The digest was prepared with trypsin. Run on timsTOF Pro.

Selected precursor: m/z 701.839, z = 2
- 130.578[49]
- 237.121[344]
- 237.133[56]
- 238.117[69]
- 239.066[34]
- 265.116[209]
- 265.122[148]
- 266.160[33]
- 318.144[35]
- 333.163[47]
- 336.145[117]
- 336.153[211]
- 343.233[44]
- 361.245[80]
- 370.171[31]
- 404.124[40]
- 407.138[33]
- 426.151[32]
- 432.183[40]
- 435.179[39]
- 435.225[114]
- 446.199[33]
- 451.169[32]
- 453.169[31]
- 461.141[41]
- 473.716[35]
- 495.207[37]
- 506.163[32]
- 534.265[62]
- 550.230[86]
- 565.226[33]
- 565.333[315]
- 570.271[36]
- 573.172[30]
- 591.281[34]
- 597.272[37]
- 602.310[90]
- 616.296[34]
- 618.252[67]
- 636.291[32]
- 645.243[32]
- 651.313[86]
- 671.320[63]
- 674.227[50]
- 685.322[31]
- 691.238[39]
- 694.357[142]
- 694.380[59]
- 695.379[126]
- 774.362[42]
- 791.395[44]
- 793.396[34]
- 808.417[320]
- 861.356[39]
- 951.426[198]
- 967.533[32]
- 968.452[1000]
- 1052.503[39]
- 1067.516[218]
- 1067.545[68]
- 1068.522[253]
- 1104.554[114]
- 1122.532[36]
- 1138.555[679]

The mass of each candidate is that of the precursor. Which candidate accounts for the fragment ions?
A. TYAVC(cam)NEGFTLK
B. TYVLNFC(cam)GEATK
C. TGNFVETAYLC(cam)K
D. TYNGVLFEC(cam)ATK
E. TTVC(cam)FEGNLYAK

A = TYAVC(cam)NEGFTLK.

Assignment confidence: high
Peak annotations:
| m/z | ion |
|---|---|
| 361.25 | y3 |
| 565.33 | y5 |
| 694.38 | y6 |
| 808.42 | y7 |
| 968.45 | y8 |
| 1067.52 | y9 |
| 534.27 | y9^2+ |
| 1138.56 | y10 |
| 651.31 | y11^2+ |
| 265.12 | b2 |
| 336.15 | b3 |
| 435.23 | b4 |
| 343.23 | y3-H2O |
| 791.40 | y7-NH3 |
| 951.43 | y8-NH3 |
| 318.14 | b3-H2O |
| 237.12 | a2 |
| 404.12 | int. C(cam)NE |
| 461.14 | int. C(cam)NEG |
| 1068.52 | y9 13C |